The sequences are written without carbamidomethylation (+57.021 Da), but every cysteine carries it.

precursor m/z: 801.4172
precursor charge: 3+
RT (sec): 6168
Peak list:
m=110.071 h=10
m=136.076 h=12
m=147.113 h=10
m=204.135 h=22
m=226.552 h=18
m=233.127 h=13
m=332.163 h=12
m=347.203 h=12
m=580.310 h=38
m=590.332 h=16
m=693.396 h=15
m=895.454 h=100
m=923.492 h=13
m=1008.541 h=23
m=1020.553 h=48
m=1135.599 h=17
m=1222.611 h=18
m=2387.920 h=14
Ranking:
1. HSLEILSDLATSDPYAVAMALGK | near certain
PTMs: none
Chemical formula: C106H172N26O35S
Theoretical neutral mass: 2401.2199 Da
Cleavages seen: 11 of 22
Protein match: SH3 domain-containing protein (LOC101261231, A0A3Q7HC82)
Protein positions: 309-331
Organism: Solanum lycopersicum
Observed mass: 2401.230 Da
Order not fixed by the main ion series: H1-I5, S7-D8, A10-T11, Y15-V17, A18-L21
Ions assigned: imm H = 110.071; imm Y = 136.076; y1 = 147.113; y2 = 204.135; int(PYA) = 332.163; b6²⁺ = 347.203; b5 = 580.310; y6 = 590.332; b6 = 693.396; b8 = 895.454; y9 = 923.492; b9 = 1008.541; y10 = 1020.553; y11 = 1135.599; y12 = 1222.611

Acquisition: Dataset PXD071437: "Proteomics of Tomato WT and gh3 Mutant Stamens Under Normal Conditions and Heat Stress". Sample organism: Solanum lycopersicum. The sample: strain: Micro-Tom; material: stamens from 10 mm floral buds. Digestion enzyme: trypsin. Data acquired on Q Exactive.